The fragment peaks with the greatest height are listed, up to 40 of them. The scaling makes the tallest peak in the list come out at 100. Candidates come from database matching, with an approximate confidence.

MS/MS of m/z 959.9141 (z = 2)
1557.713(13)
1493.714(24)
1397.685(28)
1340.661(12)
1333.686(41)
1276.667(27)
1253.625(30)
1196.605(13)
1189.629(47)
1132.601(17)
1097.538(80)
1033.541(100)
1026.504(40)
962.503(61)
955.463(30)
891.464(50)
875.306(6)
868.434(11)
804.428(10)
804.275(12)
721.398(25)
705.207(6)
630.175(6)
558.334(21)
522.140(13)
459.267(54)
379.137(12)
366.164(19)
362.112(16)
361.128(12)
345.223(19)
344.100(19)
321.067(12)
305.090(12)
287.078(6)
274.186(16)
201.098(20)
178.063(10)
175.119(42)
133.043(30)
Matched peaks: 133.043 -> Imm-C(cam), 175.119 -> y1, 274.186 -> y2, 287.078 -> int. GSC(+57.02)-H2O, 305.090 -> int. GSC(+57.02), 321.067 -> int. C(+57.02)C(+57.02), 344.100 -> b4-H2O, 345.223 -> y3, 362.112 -> b4, 459.267 -> y4, 522.140 -> b5, 558.334 -> y5, 705.207 -> b8-H2O, 721.398 -> y6, 804.275 -> b9-H2O, 868.434 -> y7, 875.306 -> b10-H2O, 891.464 -> y8-CH4SO, 955.463 -> y8, 962.503 -> y9-CH4SO, 1026.504 -> y9, 1033.541 -> y10-CH4SO, 1097.538 -> y10, 1132.601 -> y11-CH4SO, 1189.629 -> y12-CH4SO, 1196.605 -> y11, 1253.625 -> y12, 1276.667 -> y13-CH4SO, 1333.686 -> y14-CH4SO, 1340.661 -> y13, 1397.685 -> y14, 1493.714 -> y15-CH4SO, 1557.713 -> y15
ID: GGSC(+57.02)C(+57.02)GSGVAASM(+15.99)YVNAVR
Match probability: 0.99
Modifications: carbamidomethylation on C4, carbamidomethylation on C5 and oxidation on M13
Monoisotopic mass: 1917.8132 Da
Precursor error: +0.3 ppm
Bonds covered: 15 of 18
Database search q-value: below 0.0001
Protein: Limiting CO2-inducible protein B/C beta carbonyic anhydrase domain-containing protein (pt32401, A0A173M023)
Protein's organism: Phaeodactylum tricornutum
Precursor neutral mass: 1917.814 Da
Order not fixed by the main ion series: G1-C4

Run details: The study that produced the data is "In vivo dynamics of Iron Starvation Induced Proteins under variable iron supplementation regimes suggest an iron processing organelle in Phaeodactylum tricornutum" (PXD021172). Sample origin: Phaeodactylum tricornutum. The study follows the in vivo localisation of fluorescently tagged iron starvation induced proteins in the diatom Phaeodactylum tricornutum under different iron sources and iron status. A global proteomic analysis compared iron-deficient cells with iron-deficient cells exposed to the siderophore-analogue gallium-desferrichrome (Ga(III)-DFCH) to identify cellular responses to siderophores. Experimental condition: material: cells. The digesting enzyme was trypsin. Instrument for these spectra: Q Exactive Plus.